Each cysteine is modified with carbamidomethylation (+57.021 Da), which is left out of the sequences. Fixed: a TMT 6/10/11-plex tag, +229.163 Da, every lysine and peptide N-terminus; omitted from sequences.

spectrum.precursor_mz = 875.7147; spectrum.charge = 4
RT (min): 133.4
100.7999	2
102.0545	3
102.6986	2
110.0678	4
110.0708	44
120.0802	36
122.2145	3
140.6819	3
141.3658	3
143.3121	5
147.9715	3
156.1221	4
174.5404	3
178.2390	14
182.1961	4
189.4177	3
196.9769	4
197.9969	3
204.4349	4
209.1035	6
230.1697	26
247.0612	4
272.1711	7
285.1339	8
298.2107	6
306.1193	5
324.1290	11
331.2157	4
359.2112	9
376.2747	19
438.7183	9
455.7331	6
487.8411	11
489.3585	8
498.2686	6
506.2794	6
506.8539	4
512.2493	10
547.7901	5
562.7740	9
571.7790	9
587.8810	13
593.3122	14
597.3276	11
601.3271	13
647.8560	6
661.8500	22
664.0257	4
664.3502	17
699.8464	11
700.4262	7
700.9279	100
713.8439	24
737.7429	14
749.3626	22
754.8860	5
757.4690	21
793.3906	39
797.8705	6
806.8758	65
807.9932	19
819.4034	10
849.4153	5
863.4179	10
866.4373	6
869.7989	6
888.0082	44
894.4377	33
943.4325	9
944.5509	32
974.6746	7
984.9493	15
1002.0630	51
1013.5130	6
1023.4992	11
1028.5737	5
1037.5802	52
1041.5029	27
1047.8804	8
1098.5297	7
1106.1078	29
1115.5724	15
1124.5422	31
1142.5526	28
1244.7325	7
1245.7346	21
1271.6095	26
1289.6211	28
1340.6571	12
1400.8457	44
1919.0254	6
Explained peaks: y1 +K (376.2747), y2 +I (489.3585), y4 +KQ (974.6746), y4++ (487.8411), y6++ +AE (587.8810), y8 +PE (1400.8457), y8++ (700.9279), y9++ +L (757.4690), y10++ +T (807.9932), y11++ +C (888.0082), y12++ +L (944.5509), y13++ +D (1002.0630), y14++ +A (1037.5802), y15++ +H (1106.1078), y15+++ (737.7429), y23+++ (1047.8804), b1 +E (359.2112), b2 +F (506.2794), b3 +S (593.3122), b4 +A (664.3502), b5 +E (793.3906), b6 +T (894.4377), b7 +F (1041.5029), b8 +T (1142.5526), b9 +F (1289.6211), b10++ +H (713.8439), b11++ +A (749.3626), b12++ +D (806.8758), b13++ +L (863.4179), b14++ +C (943.4325), y14-H2O++ (1028.5737), b7-H2O (1023.4992), b8-H2O (1124.5422), b9-H2O (1271.6095), b12-H2O++ (797.8705), b15-H2O++ (984.9493), a1 (331.2157), a6 (866.4373), a7 (1013.5130), internal HA (209.1035), internal FH (285.1339), internal HAD (324.1290), Imm-E (102.0545), Imm-H (110.0708), Imm-F (120.0802), whole tag (230.1697)
Interpretation: EFSAETFTFHADLCTLPEAEKQIK
Estimated probability: 99%
Modified residues: only the fixed ones; Monoisotopic mass: 3498.8313 Da; Matched intensity: 77%; Bonds covered: 20 of 23; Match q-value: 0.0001; Protein: Albumin (ALB, P49064); Position in protein: 525-548; Neutral mass: 3498.830 Da

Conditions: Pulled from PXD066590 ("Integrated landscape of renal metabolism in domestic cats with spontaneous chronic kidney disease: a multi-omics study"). Sample origin: Felis catus. Recorded for this sample: material: kidney cortex. The peptides come from proteins digested with trypsin. For these measurements the instrument was Orbitrap Fusion Lumos.